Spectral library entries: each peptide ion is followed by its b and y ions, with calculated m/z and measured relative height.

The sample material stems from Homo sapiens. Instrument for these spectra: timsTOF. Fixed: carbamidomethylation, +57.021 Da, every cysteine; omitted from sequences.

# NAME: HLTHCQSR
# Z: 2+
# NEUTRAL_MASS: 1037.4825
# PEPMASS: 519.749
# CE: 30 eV
ProductMz,norm. int.,label
352.198,49.2,b3
550.240,37.7,y4
687.299,100.0,y5
777.346,49.2,b6
788.347,61.5,y6
901.431,72.1,y7

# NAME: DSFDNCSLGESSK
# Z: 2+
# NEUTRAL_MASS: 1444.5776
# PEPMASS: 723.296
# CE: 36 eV
ProductMz,norm. int.,label
321.177,75.3,y3
350.135,34.3,b3
450.219,50.6,y4
465.162,54.2,b4
507.241,100.0,y5
620.325,75.9,y6
707.357,86.8,y7
739.235,36.1,b6
826.267,23.5,b7
867.388,47.0,y8
981.431,19.9,y9
996.373,21.1,b9
1096.458,68.7,y10

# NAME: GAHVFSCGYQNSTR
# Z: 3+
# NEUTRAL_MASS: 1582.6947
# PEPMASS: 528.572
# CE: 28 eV
ProductMz,norm. int.,label
363.199,52.5,y3
477.242,41.9,y4
599.294,57.5,b6
605.300,65.9,y5
759.324,52.5,b7
768.363,19.0,y6
816.346,100.0,b8
825.385,40.2,y7
979.409,26.2,b9

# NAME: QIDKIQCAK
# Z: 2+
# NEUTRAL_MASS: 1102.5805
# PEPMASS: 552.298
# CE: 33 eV
ProductMz,norm. int.,label
378.181,34.3,y3
506.239,13.1,y4
598.356,34.3,b5
619.323,17.7,y5
747.418,53.1,y6
862.445,100.0,y7

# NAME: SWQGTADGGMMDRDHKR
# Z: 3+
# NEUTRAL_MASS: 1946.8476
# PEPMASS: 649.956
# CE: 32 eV
ProductMz,norm. int.,label
274.119,51.7,b2
402.177,61.9,b3
440.273,66.1,y3
560.246,57.6,b5
601.779,87.3,y10++
659.293,44.1,y11++
694.812,49.1,y12++
711.401,63.6,y5
745.335,47.5,y13++
773.846,100.0,y14++
837.875,94.1,y15++

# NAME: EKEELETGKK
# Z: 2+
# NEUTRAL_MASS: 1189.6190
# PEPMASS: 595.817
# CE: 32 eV
ProductMz,norm. int.,label
332.229,68.2,y3
562.320,100.0,y5
675.404,42.2,y6
804.446,59.7,y7
859.404,29.9,b7
933.489,40.9,y8
1044.521,37.0,b9

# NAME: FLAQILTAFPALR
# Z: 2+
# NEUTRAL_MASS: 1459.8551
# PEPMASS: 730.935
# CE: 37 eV
ProductMz,norm. int.,label
261.160,47.2,b2
332.197,55.6,b3
456.293,42.3,y4
460.255,97.2,b4
573.340,19.7,b5
603.361,45.8,y5
674.398,33.1,y6
686.424,84.5,b6
775.446,53.5,y7
858.508,53.5,b8
888.530,100.0,y8
1001.614,24.6,y9
1129.673,15.5,y10
1200.710,38.0,y11